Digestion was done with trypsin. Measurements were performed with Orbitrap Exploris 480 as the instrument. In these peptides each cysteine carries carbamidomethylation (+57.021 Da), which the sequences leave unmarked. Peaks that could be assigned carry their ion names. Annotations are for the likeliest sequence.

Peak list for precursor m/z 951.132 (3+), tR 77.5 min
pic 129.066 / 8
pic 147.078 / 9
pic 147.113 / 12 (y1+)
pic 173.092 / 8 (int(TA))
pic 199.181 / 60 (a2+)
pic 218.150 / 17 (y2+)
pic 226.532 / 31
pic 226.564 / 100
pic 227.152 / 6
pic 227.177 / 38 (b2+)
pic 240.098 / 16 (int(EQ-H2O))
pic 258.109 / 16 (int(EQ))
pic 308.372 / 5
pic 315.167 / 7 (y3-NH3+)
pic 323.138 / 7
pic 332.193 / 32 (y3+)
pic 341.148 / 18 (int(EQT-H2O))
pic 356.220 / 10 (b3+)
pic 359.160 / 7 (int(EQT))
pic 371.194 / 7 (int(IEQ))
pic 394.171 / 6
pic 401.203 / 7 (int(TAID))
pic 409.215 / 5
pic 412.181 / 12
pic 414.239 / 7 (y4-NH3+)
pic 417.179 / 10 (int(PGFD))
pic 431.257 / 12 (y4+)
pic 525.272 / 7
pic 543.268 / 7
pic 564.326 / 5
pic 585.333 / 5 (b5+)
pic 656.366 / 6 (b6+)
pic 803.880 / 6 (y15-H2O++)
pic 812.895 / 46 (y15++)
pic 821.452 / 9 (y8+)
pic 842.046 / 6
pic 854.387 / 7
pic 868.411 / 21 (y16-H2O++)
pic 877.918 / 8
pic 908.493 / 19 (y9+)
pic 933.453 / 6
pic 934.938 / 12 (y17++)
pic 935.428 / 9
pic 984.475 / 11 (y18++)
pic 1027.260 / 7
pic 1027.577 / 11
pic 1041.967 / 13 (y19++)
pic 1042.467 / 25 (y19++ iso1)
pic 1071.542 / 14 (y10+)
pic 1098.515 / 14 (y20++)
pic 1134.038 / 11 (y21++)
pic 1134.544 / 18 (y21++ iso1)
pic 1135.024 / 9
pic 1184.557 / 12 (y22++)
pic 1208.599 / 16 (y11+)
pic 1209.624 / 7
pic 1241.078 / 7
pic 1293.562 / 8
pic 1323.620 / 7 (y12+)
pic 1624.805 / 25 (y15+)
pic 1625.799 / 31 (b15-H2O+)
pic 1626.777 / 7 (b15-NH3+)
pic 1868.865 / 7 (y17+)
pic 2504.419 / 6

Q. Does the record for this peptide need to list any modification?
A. No modifications to list.

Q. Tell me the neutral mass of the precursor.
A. Neutral mass = 3 × (m/z − 1.00728) = 2850.374 Da.

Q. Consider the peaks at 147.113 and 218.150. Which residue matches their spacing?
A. Taking the difference yields 71.037, in agreement with alanine (A), residue mass 71.037.

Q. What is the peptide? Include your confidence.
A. LIEQTAIDVDEPGFDHYSGYGLVNAK
ID confidence: confident, 99%

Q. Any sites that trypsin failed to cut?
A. Missed sites: 0.

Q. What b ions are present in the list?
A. b2, b3, b5 and b6.

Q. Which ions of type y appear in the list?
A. y1, y2, y3, y4, y8, y9, y10, y11, y12, y15, y17, y18, y19, y20, y21 and y22.

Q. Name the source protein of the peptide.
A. Peptidase S8 (CBS1_04240, A0ABX5QRB4), residues 431 to 456.